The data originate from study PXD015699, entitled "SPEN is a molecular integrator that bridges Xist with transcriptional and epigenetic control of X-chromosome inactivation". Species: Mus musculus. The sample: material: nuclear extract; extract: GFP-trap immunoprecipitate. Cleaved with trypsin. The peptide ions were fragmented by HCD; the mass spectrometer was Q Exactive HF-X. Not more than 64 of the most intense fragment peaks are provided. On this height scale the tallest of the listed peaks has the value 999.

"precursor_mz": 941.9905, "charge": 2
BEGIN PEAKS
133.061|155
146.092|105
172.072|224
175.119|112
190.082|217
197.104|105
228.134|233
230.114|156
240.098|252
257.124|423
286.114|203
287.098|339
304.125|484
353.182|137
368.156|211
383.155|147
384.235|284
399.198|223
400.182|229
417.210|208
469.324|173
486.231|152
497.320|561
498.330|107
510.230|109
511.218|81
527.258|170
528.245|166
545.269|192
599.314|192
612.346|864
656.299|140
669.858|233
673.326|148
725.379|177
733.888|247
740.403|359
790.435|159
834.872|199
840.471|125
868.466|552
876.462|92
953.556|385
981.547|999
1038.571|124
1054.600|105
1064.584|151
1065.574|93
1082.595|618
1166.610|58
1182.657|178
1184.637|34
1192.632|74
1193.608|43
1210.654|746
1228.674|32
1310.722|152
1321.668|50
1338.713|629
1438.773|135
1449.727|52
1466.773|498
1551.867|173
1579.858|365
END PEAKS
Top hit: GRVAIDQQLTQQQLNGN, 99%
Modified residues: none
Calculated mass: 1881.9657 Da
Explained intensity: 84%
Protein: PHD finger protein 6 (Phf6, Q9D4J7)
Location: 348-364
Order taken from the database: G1-A4
Peak identities:
y1	133.061
y2	190.082
y3	304.125
y4	417.210
y5	545.269
y6	673.326
b4	384.235
b5	497.320
b6	612.346
b7	740.403
b8	868.466
b9	981.547
b10	1082.595
b11	1210.654
b12	1338.713
b12++	669.858
b13	1466.773
b13++	733.888
b14	1579.858
b14++	790.435
y2-H2O	172.072
y3-H2O	286.114
y3-NH3	287.098
y4-H2O	399.198
y4-NH3	400.182
y5-NH3	528.245
y6-NH3	656.299
b2-NH3	197.104
b10-H2O	1064.584
b10-NH3	1065.574
b13-NH3++	725.379
a5	469.324
a8	840.471
a9	953.556
a10	1054.600
a11	1182.657
a12	1310.722
a13	1438.773
a14	1551.867
internal LN	228.134
internal TQ	230.114
internal QQ	257.124
internal TQQQ	486.231